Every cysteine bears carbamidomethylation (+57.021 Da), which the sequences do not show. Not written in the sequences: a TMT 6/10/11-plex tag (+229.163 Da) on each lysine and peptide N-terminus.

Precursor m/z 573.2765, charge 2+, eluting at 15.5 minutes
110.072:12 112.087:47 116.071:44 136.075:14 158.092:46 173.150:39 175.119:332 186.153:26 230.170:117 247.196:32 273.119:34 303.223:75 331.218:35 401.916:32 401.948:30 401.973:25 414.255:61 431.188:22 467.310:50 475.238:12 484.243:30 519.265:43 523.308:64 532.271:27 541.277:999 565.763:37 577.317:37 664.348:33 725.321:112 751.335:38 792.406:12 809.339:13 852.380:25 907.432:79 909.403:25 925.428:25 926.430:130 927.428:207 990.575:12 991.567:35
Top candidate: TM(+15.99)YSQDR [90%]
PTMs: oxidation on M2; Calculated monoisotopic mass: 1144.5386 Da; Precursor mass error: -0.1 ppm; Protein match: Mitochondrial ribosomal protein S22 (Mrps22, Q0D2L2); Residues: 216-222; Species: Rattus norvegicus; Order taken from the database: M2-D6
Explained peaks: 112.09 imm R-NH3 | 136.08 imm Y | 158.09 y1-NH3 | 175.12 y1 | 230.17 whole tag | 273.12 y2-NH3 | 303.22 a1 | 331.22 b1 | 414.26 b2-CH4SO | 541.28 precursor-CH4SO++ | 577.32 b3-CH4SO | 664.35 b4-CH4SO | 751.34 y6-CH4SO | 792.41 b5-CH4SO | 907.43 b6-CH4SO

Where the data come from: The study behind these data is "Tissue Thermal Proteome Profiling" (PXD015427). Source species: Rattus norvegicus. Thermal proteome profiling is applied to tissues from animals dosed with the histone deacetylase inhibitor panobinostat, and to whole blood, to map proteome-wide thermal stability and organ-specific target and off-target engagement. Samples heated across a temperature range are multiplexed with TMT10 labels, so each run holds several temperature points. Proteolysis was carried out with trypsin. Spectra from Q Exactive, fragmentation method HCD.